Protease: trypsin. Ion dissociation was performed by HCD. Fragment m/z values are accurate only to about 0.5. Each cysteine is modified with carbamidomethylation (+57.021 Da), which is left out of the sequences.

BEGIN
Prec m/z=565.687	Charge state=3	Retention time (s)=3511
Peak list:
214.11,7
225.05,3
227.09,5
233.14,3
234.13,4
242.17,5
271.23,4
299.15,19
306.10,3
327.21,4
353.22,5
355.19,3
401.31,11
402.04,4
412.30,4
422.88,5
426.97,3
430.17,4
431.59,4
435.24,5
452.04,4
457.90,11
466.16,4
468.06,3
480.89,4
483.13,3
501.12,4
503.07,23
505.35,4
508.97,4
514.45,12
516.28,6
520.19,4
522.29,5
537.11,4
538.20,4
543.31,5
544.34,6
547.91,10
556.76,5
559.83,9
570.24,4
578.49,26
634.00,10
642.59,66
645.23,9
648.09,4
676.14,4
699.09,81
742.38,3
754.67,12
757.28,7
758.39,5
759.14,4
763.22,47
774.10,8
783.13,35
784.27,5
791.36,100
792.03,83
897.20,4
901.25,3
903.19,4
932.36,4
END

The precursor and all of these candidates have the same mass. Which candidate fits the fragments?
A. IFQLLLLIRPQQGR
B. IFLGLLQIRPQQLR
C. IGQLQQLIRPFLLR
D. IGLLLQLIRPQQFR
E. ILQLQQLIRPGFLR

C fits best. b and y ions with a match: 1 for A, 4 for B, 13 for C, 4 for D and 6 for E.

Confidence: high
Ions assigned: b3 (299.15), y3 or y6 2+ (401.31), b4 (412.30), y7 2+ (457.90), y8 2+ (514.45), parent-H2O 3+ (559.83), y9 2+ (578.49), y10 2+ (642.59), y5 (645.23), y11 2+ (699.09), y12 2+ (763.22), y13 2+ (791.36)